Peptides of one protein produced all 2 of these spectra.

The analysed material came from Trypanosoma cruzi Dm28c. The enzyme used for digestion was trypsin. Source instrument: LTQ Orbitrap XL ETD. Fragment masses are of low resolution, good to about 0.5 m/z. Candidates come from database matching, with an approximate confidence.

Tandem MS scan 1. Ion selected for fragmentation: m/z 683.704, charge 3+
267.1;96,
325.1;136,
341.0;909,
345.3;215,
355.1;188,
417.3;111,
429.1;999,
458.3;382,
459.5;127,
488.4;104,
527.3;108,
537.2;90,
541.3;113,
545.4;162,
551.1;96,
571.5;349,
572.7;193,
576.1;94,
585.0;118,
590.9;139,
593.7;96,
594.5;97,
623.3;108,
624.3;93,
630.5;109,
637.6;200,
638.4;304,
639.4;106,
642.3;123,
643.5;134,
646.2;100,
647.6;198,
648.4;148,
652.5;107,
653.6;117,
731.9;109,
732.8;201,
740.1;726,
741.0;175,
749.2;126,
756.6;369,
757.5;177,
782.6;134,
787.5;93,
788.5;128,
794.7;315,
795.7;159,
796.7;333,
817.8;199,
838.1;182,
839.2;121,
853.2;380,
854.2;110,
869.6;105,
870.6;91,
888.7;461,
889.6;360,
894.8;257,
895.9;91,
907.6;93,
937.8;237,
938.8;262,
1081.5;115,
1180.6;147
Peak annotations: 345.3 y3, 458.3 y4, 571.5 y5, 756.6 y7, 869.6 y8, 652.5 y12^2, 545.4 b5, 1081.5 b10, 541.3 b10^2, 1180.6 b11, 590.9 b11^2, 647.6 b12^2, 740.1 b14^2, 796.7 b15^2, 888.7 b17^2, 527.3 b5-18, 638.4 b12-18^2, 787.5 b15-18^2, 853.2 y16^2 or b16^2, 757.5 y7 M+1
Top hit: TENTVSNTYAVLNALLAVR
Match probability: 99%

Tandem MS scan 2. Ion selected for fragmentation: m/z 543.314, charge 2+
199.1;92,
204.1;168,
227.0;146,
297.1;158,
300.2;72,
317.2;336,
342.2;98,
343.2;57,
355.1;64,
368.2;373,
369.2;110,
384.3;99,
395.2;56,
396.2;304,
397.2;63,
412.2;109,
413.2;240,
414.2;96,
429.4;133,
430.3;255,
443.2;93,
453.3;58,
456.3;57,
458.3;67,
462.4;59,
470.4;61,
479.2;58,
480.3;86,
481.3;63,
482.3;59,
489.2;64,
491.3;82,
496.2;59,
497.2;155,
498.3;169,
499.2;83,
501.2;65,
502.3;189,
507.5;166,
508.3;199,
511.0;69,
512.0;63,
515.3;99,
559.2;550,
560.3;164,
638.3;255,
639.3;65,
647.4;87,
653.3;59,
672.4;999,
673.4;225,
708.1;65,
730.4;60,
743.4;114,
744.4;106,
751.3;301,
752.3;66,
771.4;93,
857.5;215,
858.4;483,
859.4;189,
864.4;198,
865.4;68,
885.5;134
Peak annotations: 204.1 y2, 317.2 y3, 430.3 y4, 672.4 y6, 771.4 y7, 885.5 y9, 300.2 y3-17, 412.2 y4-18, 413.2 y4-17, 297.1 b4-18, 396.2 b5-18, 638.3 b7-18, 751.3 b8-18, 864.4 b9-18, 515.3 a6, 639.3 b7-18 M+1, 673.4 y6 M+1, 752.3 b8-18 M+1
Top hit: EAGGVELLLGK
Match probability: 98%

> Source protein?
Vacuolar protein 8 (TCDM_00439, V5BWU2).

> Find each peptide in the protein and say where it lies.
EAGGVELLLGK (166-176), TENTVSNTYAVLNALLAVR (424-442).

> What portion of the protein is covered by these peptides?
Residue count: 30 covered of 548 total (5%).